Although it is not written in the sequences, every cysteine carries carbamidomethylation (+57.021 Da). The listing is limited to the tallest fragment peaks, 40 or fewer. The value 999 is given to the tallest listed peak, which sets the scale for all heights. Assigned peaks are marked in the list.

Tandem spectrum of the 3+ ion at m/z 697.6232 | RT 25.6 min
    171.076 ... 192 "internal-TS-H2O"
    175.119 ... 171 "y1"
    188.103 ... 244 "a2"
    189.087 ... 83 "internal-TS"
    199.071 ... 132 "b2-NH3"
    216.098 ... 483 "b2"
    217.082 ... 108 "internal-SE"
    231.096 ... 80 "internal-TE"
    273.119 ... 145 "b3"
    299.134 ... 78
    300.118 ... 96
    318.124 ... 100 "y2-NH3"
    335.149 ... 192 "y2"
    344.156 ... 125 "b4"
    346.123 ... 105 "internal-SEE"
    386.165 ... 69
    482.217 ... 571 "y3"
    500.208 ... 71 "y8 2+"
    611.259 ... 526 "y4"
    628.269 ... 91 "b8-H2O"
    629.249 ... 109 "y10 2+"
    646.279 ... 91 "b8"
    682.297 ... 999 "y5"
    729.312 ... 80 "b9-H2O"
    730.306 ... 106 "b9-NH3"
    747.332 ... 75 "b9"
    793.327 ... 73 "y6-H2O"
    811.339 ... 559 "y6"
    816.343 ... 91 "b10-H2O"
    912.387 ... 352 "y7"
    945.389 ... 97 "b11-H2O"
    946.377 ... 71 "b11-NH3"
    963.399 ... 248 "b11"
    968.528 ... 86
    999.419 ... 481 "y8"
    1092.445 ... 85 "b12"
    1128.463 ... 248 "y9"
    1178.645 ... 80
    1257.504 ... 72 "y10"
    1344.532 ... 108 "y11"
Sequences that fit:
1. NTGASSGATSEESTEAEFCR (confidence 98%)
Mods: only the fixed ones | Molecular formula: C81H127N25O38S | Precursor error: -0.8 ppm | Backbone bonds with an ion: 15 of 19 | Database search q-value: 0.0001 | Residues the ladder does not order: N1-T2, S5-A8

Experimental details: Species of origin: Mus musculus. Sample conditions: strain: B16F10; material: cells; genotype: stable expression of TurboID-MFN2; extract: streptavidin pull-down of biotinylated proteins. The protease used was trypsin. Instrument: Q Exactive, HCD.